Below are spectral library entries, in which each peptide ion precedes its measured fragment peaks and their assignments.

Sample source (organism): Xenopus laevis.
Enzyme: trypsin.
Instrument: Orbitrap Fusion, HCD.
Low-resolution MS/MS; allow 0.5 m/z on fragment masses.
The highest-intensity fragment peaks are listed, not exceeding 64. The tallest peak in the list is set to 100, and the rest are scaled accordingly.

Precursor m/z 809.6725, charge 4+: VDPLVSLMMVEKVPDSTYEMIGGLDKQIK
129.1 <38> <y1-H2O>
136.1 <25> <Y immonium>
169.1 <16>
183.1 <51>
184.1 <15>
187.1 <17> <a2>
211.1 <69>
212.1 <16>
215.1 <28> <b2>
217.1 <12>
240.0 <10>
258.2 <11>
300.1 <15>
310.1 <25>
332.2 <15>
349.0 <13>
397.3 <20>
425.1 <12> <b4>
429.9 <19> <y8^2>
436.2 <11>
486.3 <11> <y9^2>
516.2 <12> <y4>
517.4 <13>
550.5 <12>
562.1 <14>
587.2 <12>
599.4 <19>
607.6 <13>
614.3 <13> <y5-NH3>
641.4 <24>
694.3 <10>
697.8 <18> <y12^2>
698.9 <10>
712.3 <17>
748.3 <16>
756.3 <30>
757.0 <34>
788.4 <14>
791.9 <38> <y14^2>
858.5 <72> <y8>
859.5 <40> <y8 iso1>
898.2 <100> <y16^2>
899.0 <51>
905.4 <65>
918.3 <20>
938.6 <64>
971.5 <25> <y9>
972.6 <25>
975.7 <25> <y26^3>
1000.7 <17>
1001.5 <13>
1008.6 <31>
1012.5 <10>
1035.7 <10>
1076.3 <20> <y19^2>
1102.6 <20> <y10>
1128.6 <10>
1130.7 <28>
1191.3 <25> <y21^2>
1192.3 <16>
1211.6 <9>
1227.8 <9>
1231.6 <15> <y11>
1257.0 <18> <y22^2>
P(correct): 99%

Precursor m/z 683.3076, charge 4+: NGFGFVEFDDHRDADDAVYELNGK
120.2 <66> <F immonium>
129.1 <60> <y1-H2O>
130.1 <44>
136.1 <100> <Y immonium>
157.1 <35>
185.1 <54>
201.1 <26>
204.2 <25> <y2>
205.1 <29>
244.1 <25>
260.1 <27>
272.2 <29>
318.2 <26> <y3>
320.0 <25>
331.1 <22>
341.0 <24>
354.9 <23>
385.2 <28>
409.4 <18>
414.3 <17> <y4-NH3>
430.3 <18>
431.2 <40> <y4>
443.1 <19>
449.4 <17>
545.2 <22>
552.1 <25>
560.4 <32> <y5>
573.2 <20>
580.8 <42>
583.1 <21>
609.7 <29>
655.2 <36> <y12^2>
690.3 <43>
701.3 <23>
723.4 <59> <y6>
724.3 <26> <y6 iso1>
760.3 <27>
775.3 <31>
786.3 <21>
802.0 <29> <y14^2>
804.3 <41> <b14^2>
805.4 <30>
853.7 <23>
859.4 <48> <y15^2>
863.5 <27>
919.6 <32> <b16^2>
937.5 <31>
950.3 <37>
955.3 <31> <b17^2>
990.7 <49> <y17^2>
991.6 <29>
1046.7 <25>
1051.5 <40>
1052.5 <23>
1055.5 <23>
1058.0 <19>
1063.6 <16>
1104.6 <19> <y19^2>
1105.6 <14>
1179.5 <17>
1180.5 <25>
1181.5 <17>
1216.5 <18>
1251.6 <17>
P(correct): 99%